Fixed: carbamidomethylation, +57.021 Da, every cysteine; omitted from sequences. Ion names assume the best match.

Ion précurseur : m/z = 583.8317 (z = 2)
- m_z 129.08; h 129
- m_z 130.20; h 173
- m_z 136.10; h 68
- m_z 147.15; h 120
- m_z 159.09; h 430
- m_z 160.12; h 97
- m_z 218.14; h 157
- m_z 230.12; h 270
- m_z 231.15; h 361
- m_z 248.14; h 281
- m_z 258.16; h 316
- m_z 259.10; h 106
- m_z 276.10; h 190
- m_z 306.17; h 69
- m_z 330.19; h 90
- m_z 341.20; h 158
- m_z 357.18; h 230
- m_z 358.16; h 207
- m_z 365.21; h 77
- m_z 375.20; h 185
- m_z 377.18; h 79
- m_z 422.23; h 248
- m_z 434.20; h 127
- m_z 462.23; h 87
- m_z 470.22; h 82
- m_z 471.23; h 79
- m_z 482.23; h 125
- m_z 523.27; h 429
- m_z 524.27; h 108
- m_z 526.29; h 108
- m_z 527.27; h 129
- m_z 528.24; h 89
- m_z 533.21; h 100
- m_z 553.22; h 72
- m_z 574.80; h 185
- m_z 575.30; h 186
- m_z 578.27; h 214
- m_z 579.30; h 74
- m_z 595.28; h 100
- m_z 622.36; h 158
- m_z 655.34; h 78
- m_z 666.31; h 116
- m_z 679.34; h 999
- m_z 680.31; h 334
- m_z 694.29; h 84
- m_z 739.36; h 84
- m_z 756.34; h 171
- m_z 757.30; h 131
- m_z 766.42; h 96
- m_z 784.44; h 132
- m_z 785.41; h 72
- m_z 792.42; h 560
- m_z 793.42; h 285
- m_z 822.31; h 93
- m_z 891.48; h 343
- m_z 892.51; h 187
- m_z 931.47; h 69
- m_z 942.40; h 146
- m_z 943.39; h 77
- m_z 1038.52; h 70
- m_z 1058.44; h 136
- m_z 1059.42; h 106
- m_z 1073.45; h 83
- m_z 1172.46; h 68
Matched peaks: 679.34 (y7); 792.42 (y8); 523.27 (y5); 891.48 (y9); 680.31 (y7 isotope); 258.16 (b2-H2O); 793.42 (y8 isotope); 248.14 (a2); 422.23 (y4); 357.18 (b3-H2O); 276.10 (b2); 892.51 (y9 isotope); 375.20 (b3); 574.80 (precursor-H2O++); 622.36 (y6); 218.14 (y2); 784.44 (b8-H2O); 129.08 (y1-H2O); 527.27 (b5-H2O); 147.15 (y1); 524.27 (y5 isotope); 470.22 (b4-H2O); 365.21 (y3); 1038.52 (y10); 931.47 (b9-H2O)
Interpretation: QFVIGVTGFAK
Confidence: secure, 99%
Alternatives: none in contention
PTMs: none; Molecular formula: C56H87N13O14; Calculated monoisotopic mass: 1165.6495 Da; Cleavages seen: 10 of 10; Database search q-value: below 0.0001; Source protein: Circadian clock oscillator protein KaiC (kaiC, Q10Y24); Organism: Trichodesmium erythraeum; Neutral mass: 1165.649 Da; Order not fixed by the main ion series: none

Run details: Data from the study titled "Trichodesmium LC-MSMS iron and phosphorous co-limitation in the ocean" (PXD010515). The sample comes from Trichodesmium erythraeum IMS101. The sample: strain: IMS101. Cleavage enzyme: trypsin. The instrument in this experiment was Orbitrap Fusion. MS2 resolution: low (0.5 m/z tolerance).